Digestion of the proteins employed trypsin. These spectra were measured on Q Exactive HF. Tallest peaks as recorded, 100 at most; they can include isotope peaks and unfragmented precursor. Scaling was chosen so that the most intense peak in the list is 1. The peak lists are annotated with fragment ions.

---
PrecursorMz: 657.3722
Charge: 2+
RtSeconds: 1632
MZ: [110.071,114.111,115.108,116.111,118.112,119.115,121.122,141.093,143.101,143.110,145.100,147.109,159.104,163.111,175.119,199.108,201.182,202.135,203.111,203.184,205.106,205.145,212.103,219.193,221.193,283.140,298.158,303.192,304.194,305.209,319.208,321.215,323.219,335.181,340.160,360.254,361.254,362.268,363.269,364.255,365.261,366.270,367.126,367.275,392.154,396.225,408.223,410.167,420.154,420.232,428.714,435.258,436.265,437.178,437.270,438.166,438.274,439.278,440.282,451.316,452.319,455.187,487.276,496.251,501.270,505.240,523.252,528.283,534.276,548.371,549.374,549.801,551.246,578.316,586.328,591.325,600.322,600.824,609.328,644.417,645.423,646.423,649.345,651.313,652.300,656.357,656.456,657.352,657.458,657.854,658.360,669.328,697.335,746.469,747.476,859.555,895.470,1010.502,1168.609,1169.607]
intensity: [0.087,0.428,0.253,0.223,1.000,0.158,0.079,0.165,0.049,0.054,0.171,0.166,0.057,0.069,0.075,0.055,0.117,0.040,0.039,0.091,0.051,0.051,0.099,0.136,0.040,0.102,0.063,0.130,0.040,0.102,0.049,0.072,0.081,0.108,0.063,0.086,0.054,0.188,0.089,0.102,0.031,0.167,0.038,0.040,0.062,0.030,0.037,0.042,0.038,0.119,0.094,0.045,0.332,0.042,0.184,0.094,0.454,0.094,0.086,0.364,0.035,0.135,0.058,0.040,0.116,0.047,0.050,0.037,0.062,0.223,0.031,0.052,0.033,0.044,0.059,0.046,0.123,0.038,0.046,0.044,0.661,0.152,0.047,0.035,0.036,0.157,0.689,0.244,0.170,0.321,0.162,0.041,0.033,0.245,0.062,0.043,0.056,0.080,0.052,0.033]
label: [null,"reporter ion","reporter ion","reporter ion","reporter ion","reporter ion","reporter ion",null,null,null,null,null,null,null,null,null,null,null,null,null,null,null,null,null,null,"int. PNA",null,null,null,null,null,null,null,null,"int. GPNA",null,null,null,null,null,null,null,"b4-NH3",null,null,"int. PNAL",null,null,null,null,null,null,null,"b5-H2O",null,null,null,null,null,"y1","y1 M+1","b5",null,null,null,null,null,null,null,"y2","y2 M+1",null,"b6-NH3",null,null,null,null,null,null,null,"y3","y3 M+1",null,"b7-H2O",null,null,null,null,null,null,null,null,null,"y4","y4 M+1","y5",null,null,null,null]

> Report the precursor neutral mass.
Using (m/z − 1.00728) × 2, the mass is 1312.730 Da.

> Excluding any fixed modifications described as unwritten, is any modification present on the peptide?
Yes, the peptide is modified: an iTRAQ 8-plex tag on K10.

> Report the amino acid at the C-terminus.
It is lysine (K).

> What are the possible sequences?
DGPNALTPPK(+304.21)
Assignment confidence: near certain, 99%
Other contenders: n/a

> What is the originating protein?
Na(+)/K(+)-exchanging ATPase (C7M84_013239, A0A423SWH3), residues 265 to 274 (other genes whose proteins hold it: 2).